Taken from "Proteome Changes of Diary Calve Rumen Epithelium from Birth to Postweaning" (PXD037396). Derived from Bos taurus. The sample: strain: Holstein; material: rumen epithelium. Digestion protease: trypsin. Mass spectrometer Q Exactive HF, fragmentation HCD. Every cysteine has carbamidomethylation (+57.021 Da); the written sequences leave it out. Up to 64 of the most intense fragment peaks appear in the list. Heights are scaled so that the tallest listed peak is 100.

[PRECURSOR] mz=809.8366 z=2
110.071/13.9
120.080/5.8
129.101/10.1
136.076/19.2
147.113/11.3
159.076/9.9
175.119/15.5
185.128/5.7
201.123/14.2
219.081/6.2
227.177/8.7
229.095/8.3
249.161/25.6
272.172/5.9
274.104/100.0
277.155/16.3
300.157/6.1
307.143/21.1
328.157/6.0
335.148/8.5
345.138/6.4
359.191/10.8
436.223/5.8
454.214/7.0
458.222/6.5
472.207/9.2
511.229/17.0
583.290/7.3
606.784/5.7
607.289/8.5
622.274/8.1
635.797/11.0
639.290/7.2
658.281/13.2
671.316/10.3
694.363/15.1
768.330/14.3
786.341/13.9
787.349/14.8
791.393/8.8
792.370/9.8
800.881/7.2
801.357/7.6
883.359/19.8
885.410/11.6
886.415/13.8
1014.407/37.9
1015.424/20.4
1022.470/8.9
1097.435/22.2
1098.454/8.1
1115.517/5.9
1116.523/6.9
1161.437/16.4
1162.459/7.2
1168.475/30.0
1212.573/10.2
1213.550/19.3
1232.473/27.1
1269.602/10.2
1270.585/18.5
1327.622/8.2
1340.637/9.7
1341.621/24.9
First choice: TGDIAM[Oxidation]MDEQGFCK, 80%; alternatively TGDIAMM[Oxidation]DEQGFCK, 5%
Protein: Medium-chain acyl-CoA ligase ACSF2, mitochondrial (ACSF2, Q17QJ1) | Protein positions: 491-504 | Organism: Bos taurus | Precursor neutral mass: 1617.659 Da
Peak assignments under the best match: 274.10 = b3, 1014.41 = y8, 1168.48 = y10-CH4SO, 1232.47 = y10, 1097.44 = y9-CH4SO, 307.14 = y2, 883.36 = y7, 511.23 = y4, 1161.44 = y9, 768.33 = y6, 147.11 = y1, 129.10 = y1-H2O, 159.08 = b2, 622.27 = y5-NH3, 639.29 = y5, 454.21 = y3, 458.22 = b5, 300.16 = internal DIA, 120.08 = Imm-F